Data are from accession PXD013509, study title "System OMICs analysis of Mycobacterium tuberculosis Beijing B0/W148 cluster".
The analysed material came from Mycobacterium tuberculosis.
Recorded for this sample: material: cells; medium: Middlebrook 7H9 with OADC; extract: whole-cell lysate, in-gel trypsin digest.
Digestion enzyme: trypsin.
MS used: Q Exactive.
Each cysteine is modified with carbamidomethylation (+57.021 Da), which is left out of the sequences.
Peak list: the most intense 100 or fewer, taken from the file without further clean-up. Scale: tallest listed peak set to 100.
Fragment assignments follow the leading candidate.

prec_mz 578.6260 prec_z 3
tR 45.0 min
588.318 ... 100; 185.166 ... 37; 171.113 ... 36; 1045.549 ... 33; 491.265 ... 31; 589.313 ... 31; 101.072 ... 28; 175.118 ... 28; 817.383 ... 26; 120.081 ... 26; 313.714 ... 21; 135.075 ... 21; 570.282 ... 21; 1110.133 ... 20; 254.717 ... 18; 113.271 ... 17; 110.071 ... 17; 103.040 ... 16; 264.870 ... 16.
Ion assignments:
101.072: immonium Q
120.081: immonium F
175.118: y(1)
185.166: a(2)
491.265: y(5)
588.318: y(6)
817.383: y(9)
Shortlist:
* VIQGFMIQGGDPTGTGR (prob. 90%)
Formula: C74H120N22O24S
Calculated monoisotopic mass: 1732.8567 Da
Intensity explained: 51%
Source protein: Peptidyl-prolyl cis-trans isomerase A (ppiA, P9WHW3)
Residues: 74-90
Protein's organism: Mycobacterium tuberculosis